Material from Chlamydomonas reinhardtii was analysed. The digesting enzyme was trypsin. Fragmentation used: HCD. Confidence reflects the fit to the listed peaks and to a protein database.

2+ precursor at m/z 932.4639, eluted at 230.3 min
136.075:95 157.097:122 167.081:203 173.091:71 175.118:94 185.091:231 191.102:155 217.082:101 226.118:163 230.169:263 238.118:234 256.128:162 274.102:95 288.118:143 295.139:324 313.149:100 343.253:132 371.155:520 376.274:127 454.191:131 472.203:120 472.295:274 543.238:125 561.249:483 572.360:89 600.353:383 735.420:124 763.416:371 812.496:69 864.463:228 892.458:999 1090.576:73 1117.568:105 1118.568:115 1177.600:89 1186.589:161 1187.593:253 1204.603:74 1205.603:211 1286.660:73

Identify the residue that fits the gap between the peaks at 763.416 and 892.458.
For a gap of 129.042, the match is glutamate (E), with residue mass 129.043.

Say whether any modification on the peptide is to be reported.
Yes, report a TMT 6/10/11-plex tag on the N-terminus.

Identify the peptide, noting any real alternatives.
(tmt)-LEQYEPQSVPSADTA
Confidence in the match: 0.99

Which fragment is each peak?
136.075 = immonium Y | 157.097 = int(PS-CO) | 167.081 = int(PS-H2O) | 173.091 = y2-H2O | 185.091 = int(PS) | 191.102 = y2 | 217.082 = int(DT) | 226.118 = int(PQ) | 230.169 = cleaved tag | 238.118 = int(PSA-H2O) | 256.128 = int(PSA) | 274.102 = int(SAD) | 288.118 = y3-H2O | 295.139 = int(PQS-H2O) | 313.149 = int(PQS) | 343.253 = b1 | 371.155 = int(PSAD) | 472.203 = int(PSADT) | 472.295 = b2 | 543.238 = y6-H2O | 561.249 = y6 | 572.360 = a3 | 600.353 = b3 | 735.420 = a4 | 763.416 = b4 | 864.463 = a5 | 892.458 = b5 | 1117.568 = b7 | 1118.568 = b7 iso1 | 1186.589 = b8-H2O | 1204.603 = b8

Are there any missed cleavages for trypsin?
Missed sites: 0.

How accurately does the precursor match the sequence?
Expected m/z 932.4623; deviation +1.7 ppm.

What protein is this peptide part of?
Leucine zipper transcription factor-like protein 1 (182390m, D5LAZ0), residues 312 to 326 (other genes whose proteins hold it: 1).

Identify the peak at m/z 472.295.
At m/z 472.295: b2, corresponding to the first 2 residues (LE), charge 1+.